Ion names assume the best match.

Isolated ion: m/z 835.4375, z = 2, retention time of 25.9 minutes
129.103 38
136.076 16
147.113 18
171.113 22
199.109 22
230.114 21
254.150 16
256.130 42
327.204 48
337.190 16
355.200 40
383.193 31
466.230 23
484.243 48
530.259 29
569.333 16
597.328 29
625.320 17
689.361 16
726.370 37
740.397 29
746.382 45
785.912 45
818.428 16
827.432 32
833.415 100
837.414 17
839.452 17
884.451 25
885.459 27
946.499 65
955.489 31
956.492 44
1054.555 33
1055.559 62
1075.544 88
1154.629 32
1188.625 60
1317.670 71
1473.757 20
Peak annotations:
ion	m/z
y5+	530.259
y7+	740.397
y8+	827.432
y9+	884.451
y9+ isotope	885.459
y10+	955.489
y11+	1054.555
Ranked matches:
* MGVTQVVAGSPIGPNKD (0.90)
Modified residues: none
Precursor error: +5.9 ppm
Matched intensity: 15%
Bonds covered: 6 of 16
Protein match: 5,10-methylenetetrahydromethanopterin reductase (mer, Q6M159)
Position in protein: 290-306
Organism: Methanococcus maripaludis
Measured neutral mass: 1668.860 Da

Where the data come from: Species in the dataset: Nitratidesulfovibrio vulgaris str. Hildenborough and Methanococcus maripaludis S2. Digestion was done with trypsin. Peptides were fragmented with HCD and the spectra were recorded on Orbitrap Exploris 480.